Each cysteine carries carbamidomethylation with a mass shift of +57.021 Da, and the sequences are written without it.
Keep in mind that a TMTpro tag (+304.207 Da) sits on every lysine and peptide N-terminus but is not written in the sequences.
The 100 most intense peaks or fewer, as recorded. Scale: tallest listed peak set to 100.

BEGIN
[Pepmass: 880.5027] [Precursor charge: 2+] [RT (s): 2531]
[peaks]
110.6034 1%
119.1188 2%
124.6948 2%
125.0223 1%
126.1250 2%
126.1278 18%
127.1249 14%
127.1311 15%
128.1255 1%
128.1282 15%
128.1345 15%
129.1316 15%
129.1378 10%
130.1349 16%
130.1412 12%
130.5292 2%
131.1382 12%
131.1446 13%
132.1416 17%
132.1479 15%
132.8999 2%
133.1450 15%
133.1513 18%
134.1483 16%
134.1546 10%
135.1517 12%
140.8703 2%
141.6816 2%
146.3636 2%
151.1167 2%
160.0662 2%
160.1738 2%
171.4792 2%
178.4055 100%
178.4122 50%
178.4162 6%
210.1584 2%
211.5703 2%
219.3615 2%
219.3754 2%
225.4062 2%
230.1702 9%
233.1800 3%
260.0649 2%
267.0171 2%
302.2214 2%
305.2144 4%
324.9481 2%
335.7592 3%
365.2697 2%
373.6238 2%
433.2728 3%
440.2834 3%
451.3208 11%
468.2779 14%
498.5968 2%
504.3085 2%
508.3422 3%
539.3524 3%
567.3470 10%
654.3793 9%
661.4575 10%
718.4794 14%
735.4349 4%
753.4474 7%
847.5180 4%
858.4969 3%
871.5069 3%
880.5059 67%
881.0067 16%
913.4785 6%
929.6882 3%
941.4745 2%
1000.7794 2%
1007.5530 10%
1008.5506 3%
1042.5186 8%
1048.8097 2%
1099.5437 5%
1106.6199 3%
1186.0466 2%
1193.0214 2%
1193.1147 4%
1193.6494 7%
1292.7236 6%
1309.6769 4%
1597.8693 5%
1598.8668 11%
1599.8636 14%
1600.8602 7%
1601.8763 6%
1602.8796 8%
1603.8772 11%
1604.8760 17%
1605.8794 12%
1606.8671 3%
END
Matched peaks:
126.1250,reporter ion
126.1278,reporter ion
127.1249,reporter ion
127.1311,reporter ion
128.1255,reporter ion
128.1282,reporter ion
128.1345,reporter ion
129.1316,reporter ion
129.1378,reporter ion
130.1349,reporter ion
130.1412,reporter ion
131.1382,reporter ion
131.1446,reporter ion
132.1416,reporter ion
132.1479,reporter ion
133.1450,reporter ion
133.1513,reporter ion
134.1483,reporter ion
134.1546,reporter ion
135.1517,reporter ion
305.2144,cleaved tag
440.2834,a1
451.3208,y1
468.2779,b1
539.3524,a2
567.3470,b2
654.3793,b3
661.4575,y3
718.4794,y4
735.4349,b4-18
753.4474,b4
847.5180,y5
880.5059,parent^2
881.0067,parent^2 iso1
913.4785,b5
1007.5530,y6
1008.5506,y6 iso1
1042.5186,b6
1099.5437,b7
1106.6199,y7
1193.6494,y8
1292.7236,y9
1309.6769,b9
Suggested sequence: YVSVCEGPLK (0.99)
Mods: only the fixed ones | Chemical formula: C67[13C]14H132N14[15N]4O22S | Monoisotopic mass: 1758.9835 Da | Explained intensity: 59% | Source protein: RAB7A-interacting MON1-CCZ1 complex subunit 1 (RIMOC1, A6NDU8) | Location: 264-273 | Order not shown by the fragments: P8-L9

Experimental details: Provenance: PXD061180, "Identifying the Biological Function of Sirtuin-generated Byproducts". Species sampled: Homo sapiens. Proteolysis: trypsin. The mass spectrometer used was Orbitrap Fusion Lumos, with HCD as the fragmentation method.